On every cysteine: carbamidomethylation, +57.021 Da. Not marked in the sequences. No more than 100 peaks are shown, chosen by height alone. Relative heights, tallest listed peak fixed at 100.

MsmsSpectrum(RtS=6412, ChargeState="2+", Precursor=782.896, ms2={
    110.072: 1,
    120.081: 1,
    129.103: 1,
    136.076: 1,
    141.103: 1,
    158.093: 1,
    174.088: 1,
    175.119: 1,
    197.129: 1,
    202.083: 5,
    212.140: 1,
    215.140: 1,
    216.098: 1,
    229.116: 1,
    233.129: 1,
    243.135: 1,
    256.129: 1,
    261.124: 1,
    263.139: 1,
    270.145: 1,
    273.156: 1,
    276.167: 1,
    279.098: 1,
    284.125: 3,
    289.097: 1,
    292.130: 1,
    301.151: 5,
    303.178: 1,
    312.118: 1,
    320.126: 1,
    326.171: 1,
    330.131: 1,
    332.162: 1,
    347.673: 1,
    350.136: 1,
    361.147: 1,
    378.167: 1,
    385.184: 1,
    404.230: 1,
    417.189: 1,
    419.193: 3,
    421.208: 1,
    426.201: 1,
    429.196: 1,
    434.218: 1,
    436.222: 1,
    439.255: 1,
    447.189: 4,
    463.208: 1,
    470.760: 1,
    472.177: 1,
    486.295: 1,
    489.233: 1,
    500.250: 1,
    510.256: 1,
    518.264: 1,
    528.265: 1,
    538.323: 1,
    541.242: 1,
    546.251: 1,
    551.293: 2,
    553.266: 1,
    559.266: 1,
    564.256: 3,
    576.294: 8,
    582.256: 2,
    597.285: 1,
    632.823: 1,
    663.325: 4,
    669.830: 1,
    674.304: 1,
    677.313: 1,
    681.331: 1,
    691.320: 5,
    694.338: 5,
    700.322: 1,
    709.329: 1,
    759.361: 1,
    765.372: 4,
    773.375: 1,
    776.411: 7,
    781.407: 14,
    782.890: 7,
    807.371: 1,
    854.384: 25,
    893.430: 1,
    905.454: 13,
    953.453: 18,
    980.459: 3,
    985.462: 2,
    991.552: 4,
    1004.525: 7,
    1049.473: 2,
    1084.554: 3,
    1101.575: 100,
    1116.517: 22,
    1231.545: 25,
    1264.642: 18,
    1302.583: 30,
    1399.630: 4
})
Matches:
1) SNVYPVELVCQTR [99%]
Chemical formula: C67H109N19O22S | Calculated monoisotopic mass: 1563.7715 Da | Matched intensity: 49% | Bonds covered: 11 of 12
Ions assigned: 175.119 [y1], 276.167 [y2], 404.230 [y3], 564.256 [y4], 663.325 [y5], 776.411 [y6], 905.454 [y7], 1004.525 [y8], 1101.575 [y9], 551.293 [y9^2], 1264.642 [y10], 632.823 [y10^2], 202.083 [b2], 301.151 [b3], 158.093 [y1-NH3], 546.251 [y4-H2O], 1084.554 [y9-NH3], 284.125 [b3-NH3], 447.189 [b4-NH3], 174.088 [a2], 273.156 [a3], 782.890 [prec^2], 197.129 [int PV], 215.140 [int EL-CO], 233.129 [int YP-CO], 243.135 [int EL], 261.124 [int YP], 263.139 [int VY], 289.097 [int CQ], 326.171 [int PVE], 439.255 [int PVEL], 489.233 [int YPVE], 538.323 [int PVELV], 136.076 [Imm-Y]

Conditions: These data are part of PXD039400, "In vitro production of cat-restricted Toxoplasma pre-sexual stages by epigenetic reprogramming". Species listed for the study: Homo sapiens and Toxoplasma gondii RH. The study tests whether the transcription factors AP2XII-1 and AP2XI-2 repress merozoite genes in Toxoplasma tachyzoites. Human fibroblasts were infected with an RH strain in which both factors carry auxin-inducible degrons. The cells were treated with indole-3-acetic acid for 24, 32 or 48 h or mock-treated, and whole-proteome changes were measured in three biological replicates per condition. Sample conditions: strain: RH AP2XII-1 mAID / AP2XI-2 mAID; material: infected human foreskin fibroblast cells; genotype: AP2XII-1 and AP2XI-2 conditional double knockdown (auxin-inducible degron); treatment: indole-3-acetic acid (AP2 depletion); time: 48 h; medium: DMEM with 10% fetal bovine serum. Digestion was done with trypsin. Spectra from Q Exactive HF.